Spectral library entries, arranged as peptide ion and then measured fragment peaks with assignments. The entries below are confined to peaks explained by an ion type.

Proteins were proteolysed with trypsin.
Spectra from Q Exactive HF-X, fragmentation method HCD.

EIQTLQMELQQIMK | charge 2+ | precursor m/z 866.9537
129.103, 395 y1-H2O / 130.086, 283 y1-NH3 / 147.113, 558 y1 / 202.119, 123 int(QT-CO)
212.102, 535 int(QT-H2O) / 215.139, 838 a2 / 225.124, 379 b2-H2O / 230.113, 308 int(QT)
242.150, 347 int(IQ) / 243.133, 239 b2 / 261.091, 119 int(ME) / 278.154, 649 y2
343.197, 229 a3 / 353.181, 635 b3-H2O / 370.207, 227 int(LQQ) / 371.191, 427 b3
391.237, 348 y3 / 454.228, 993 b4-H2O / 472.239, 302 b4 / 502.231, 137 int(LQME)
519.297, 426 y4 / 567.318, 390 b5-H2O / 736.877, 136 y12-H2O++ / 737.382, 194 y12-NH3++
760.439, 380 y6 / 802.433, 149 y13++ / 826.417, 160 b7-H2O / 844.423, 118 b7
872.459, 107 y7-NH3 / 889.486, 562 y7 / 1020.522, 999 y8 / 1130.562, 189 y9-H2O
1131.560, 491 y9-NH3 / 1148.584, 895 y9 / 1197.594, 175 b10-NH3 / 1261.665, 471 y10
1362.714, 564 y11 / 1473.741, 116 y12-NH3
Certainty: very strong

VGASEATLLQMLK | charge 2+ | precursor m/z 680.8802
129.066, 91 int(GA) / 129.102, 187 a2 / 130.086, 111 y1-NH3 / 147.113, 248 y1
157.097, 999 b2 / 159.077, 91 int(AS) / 189.087, 62 int(SE-CO) / 199.072, 132 int(SE-H2O)
216.097, 102 int(GAS) / 217.081, 157 int(SE) / 228.135, 298 b3 / 242.149, 90 int(LQ)
260.196, 167 y2 / 270.109, 110 int(ASE-H2O) / 288.118, 140 int(ASE) / 297.155, 71 b4-H2O
315.165, 59 b4 / 345.141, 79 int(GASE) / 391.236, 212 y3 / 426.196, 104 b5-H2O
519.295, 262 y4 / 632.383, 364 y5 / 745.462, 248 y6 / 846.510, 489 y7
917.547, 610 y8 / 1046.583, 344 y9 / 1133.613, 309 y10 / 1261.684, 338 y12
Certainty: very strong